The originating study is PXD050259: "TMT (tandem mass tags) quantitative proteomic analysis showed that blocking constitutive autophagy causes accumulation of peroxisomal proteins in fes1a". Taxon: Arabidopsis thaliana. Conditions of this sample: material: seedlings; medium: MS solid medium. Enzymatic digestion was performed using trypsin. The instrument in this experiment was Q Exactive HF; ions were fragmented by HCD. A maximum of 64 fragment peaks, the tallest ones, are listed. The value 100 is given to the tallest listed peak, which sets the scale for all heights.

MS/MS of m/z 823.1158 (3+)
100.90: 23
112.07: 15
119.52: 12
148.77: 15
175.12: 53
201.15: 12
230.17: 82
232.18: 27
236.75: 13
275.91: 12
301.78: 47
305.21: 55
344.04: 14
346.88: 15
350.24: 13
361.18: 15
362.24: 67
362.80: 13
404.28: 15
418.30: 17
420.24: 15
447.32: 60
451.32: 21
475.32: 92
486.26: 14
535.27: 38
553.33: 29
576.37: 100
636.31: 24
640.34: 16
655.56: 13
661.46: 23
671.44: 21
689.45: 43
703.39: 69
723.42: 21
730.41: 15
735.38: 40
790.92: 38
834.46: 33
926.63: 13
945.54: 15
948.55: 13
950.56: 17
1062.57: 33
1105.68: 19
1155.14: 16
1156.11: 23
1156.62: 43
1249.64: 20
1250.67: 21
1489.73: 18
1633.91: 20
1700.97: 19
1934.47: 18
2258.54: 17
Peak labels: 175.12 y1 | 361.18 y3 | 1105.68 y7 | 553.33 y7 2+ | 703.39 y11 2+ | 1633.91 y13 | 420.24 b1 | 535.27 b2 | 636.31 b3 | 735.38 b4 | 834.46 b5 | 1062.57 b7 | 305.21 whole tag
Ranking: {"(tmtpro)-DDTVVLDGAGDK(tmtpro)QAIGER": "near certain, 99%"}
Calculated mass: 2466.3211 Da
Error: +1.8 ppm
Matched intensity: 28%
Precursor neutral mass: 2466.326 Da